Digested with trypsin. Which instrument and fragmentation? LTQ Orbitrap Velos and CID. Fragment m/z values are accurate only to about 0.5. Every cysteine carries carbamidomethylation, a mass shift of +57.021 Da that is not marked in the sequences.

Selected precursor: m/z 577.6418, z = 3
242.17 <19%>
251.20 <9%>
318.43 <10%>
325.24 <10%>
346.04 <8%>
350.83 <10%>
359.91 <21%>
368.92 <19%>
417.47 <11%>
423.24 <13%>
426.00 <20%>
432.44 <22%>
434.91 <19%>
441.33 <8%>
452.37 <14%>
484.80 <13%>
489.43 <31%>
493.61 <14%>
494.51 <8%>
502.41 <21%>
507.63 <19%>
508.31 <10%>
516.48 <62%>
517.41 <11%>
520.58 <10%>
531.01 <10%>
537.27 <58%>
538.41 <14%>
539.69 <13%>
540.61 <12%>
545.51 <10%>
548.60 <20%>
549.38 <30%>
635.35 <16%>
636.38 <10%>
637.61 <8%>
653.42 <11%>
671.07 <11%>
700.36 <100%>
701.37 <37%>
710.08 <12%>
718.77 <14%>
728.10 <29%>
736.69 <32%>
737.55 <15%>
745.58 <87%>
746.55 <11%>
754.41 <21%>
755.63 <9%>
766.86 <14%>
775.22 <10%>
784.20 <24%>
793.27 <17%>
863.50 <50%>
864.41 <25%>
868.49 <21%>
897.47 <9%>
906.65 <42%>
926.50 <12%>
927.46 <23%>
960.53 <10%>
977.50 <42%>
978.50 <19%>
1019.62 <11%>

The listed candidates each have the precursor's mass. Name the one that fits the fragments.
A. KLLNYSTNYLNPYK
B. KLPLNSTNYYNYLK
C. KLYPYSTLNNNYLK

Best fit: B

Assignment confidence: 99%
Fragment ions: y3 (423.24); y4 (537.27); y5 (700.36); y5++ (350.83); y6 (863.50); y7 (977.50); y7++ (489.43); y8++ (539.69); y12++ (745.58); b2 (242.17); b4 (452.37); b6 (653.42); b7 (754.41); b8 (868.49); b8++ (434.91); b9++ (516.48); b12++ (736.69); b5-NH3 (549.38); b6-H2O (635.35); y4 isotope (538.41); y5 isotope (701.37); y6 isotope (864.41); y7 isotope (978.50)